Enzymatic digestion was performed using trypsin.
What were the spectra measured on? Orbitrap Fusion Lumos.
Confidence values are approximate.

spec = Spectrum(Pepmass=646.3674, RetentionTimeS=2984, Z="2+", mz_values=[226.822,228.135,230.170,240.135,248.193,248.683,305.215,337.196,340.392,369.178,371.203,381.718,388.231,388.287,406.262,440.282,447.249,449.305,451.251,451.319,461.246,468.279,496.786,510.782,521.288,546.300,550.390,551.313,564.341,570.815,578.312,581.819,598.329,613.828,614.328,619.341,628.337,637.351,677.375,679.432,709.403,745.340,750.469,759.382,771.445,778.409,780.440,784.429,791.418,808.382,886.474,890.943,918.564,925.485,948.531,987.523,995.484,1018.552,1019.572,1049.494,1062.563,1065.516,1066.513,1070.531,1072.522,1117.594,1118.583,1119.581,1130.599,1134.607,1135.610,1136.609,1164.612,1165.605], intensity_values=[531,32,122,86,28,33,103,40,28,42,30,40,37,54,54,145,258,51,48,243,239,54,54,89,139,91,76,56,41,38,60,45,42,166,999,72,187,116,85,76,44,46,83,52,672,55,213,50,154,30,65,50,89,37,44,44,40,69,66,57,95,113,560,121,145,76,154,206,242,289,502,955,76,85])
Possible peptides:
- [TMTpro]-TDGVNLGGVR (high)
Molecular formula: C48[13C]7H95N15[15N]2O18
Error: -1.1 ppm
Intensity explained: 15%
Cleavages seen: 7 of 9
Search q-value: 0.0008
Observed mass: 1290.720 Da
Order not fixed by the main ion series: V9-R10
Peak annotations:
mz,ion
305.22,cleaved tag
371.20,y4-17
388.23,y4
406.26,b1
521.29,b2
578.31,b3
598.33,y6-17
677.38,b4
771.45,y8
791.42,b5
886.47,y9
1018.55,b8